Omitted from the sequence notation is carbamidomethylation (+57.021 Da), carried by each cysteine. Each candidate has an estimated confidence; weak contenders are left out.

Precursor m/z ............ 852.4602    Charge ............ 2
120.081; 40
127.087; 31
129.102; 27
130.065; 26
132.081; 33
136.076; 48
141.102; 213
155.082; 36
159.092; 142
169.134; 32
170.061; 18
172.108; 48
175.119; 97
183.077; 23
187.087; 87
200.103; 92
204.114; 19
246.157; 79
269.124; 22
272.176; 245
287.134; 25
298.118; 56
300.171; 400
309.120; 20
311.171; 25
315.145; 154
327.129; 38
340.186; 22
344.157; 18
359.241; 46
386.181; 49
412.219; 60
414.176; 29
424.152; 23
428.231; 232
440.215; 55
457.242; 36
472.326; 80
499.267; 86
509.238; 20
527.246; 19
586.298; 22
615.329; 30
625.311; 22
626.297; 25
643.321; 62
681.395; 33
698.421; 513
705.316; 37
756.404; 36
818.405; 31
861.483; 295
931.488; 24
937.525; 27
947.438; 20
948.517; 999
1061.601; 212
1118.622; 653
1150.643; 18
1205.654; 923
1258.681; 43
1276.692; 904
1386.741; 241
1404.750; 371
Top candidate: LWQASGISYPELIAR
How sure: very high
Mods: none
Chemical formula: C79H122N20O22
Calculated mass: 1702.9043 Da
Intensity explained: 87%
Bonds covered: 12 of 14
Species: Enterobacter cloacae
Order taken from the database: L1-W2, P10-E11
Ion assignments: 175.12 (y1 +R) | 246.16 (y2 +A) | 359.24 (y3 +I) | 472.33 (y4 +L) | 698.42 (y6 +PE) | 861.48 (y7 +Y) | 948.52 (y8 +S) | 1061.60 (y9 +I) | 1118.62 (y10 +G) | 1205.65 (y11 +S) | 1276.69 (y12 +A) | 1404.75 (y13 +Q) | 300.17 (b2 +LW) | 428.23 (b3 +Q) | 499.27 (b4 +A) | 586.30 (b5 +S) | 643.32 (b6 +G) | 756.40 (b7 +I) | 681.40 (y6-NH3) | 931.49 (y8-NH3) | 1258.68 (y12-H2O) | 1386.74 (y13-H2O) | 625.31 (b6-H2O) | 626.30 (b6-NH3) | 272.18 (a2) | 615.33 (a6) | 172.11 (int(QA-CO)) | 200.10 (int(QA)) | 269.12 (int(QAS-H2O)) | 287.13 (int(QAS)) | 315.15 (int(WQ)) | 340.19 (int(PEL)) | 344.16 (int(QASG)) | 386.18 (int(WQA)) | 136.08 (imm Y) | 159.09 (imm W)

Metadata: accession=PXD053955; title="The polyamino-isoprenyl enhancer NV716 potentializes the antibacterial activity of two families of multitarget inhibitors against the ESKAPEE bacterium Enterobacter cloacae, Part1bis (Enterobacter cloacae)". Organism of origin: Enterobacter cloacae. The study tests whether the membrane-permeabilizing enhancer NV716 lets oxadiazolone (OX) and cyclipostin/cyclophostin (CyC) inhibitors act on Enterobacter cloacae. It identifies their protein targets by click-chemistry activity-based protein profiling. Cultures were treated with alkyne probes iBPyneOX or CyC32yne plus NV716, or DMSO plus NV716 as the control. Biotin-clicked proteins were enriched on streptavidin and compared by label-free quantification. Recorded for this sample: strain: ATCC 23355; material: cell lysate; extract: streptavidin enrichment of click-labelled proteins. The digest was prepared with trypsin. The experiment used Q Exactive Plus as its mass spectrometer. The software merged each recognised isotope cluster into one peak at charge 1.